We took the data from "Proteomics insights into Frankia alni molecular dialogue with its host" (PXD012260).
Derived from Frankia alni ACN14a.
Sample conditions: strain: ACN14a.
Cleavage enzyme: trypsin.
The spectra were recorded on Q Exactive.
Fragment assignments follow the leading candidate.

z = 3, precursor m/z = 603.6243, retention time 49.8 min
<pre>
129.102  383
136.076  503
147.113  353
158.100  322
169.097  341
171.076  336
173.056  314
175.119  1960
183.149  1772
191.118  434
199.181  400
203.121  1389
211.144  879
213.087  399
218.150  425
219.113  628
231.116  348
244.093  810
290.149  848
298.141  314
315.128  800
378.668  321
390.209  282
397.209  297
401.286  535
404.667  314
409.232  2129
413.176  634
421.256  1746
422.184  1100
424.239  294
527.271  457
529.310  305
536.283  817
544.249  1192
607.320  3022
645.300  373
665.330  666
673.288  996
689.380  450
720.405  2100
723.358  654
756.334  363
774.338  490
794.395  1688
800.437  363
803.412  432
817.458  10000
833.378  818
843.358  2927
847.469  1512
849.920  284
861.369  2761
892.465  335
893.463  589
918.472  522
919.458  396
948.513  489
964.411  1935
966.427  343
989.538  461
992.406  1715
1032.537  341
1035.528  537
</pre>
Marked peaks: y1 at 175.119 | y3 at 421.256 | y4 at 536.283 | y5 at 607.320 | y6 at 720.405 | y7 at 817.458 | y7++ at 409.232 | y9 at 1035.528 | b5 at 544.249 | b6 at 673.288 | b7 at 774.338 | b8 at 861.369 | b9 at 992.406 | y7-NH3 at 800.437 | b7-H2O at 756.334 | b7-H2O++ at 378.668 | b8-H2O at 843.358 | b8-H2O++ at 422.184 | a6 at 645.300 | a8 at 833.378 | a9 at 964.411 | internal PL-CO at 183.149 | internal PL at 211.144 | internal GQE at 315.128 | internal PLAD at 397.209
Candidates:
1. DRSGQETSMPLADFVR, near certain, 99%
PTMs: none
Formula: C75H121N23O27S
Calculated mass: 1807.8523 Da
Intensity explained: 67%
Backbone bonds with an ion: 10 of 15
Protein match: Threonine--tRNA ligase (thrS, Q0RTX6)
Precursor neutral mass: 1807.851 Da
Stretches of unproven order: D1-Q5, F14-V15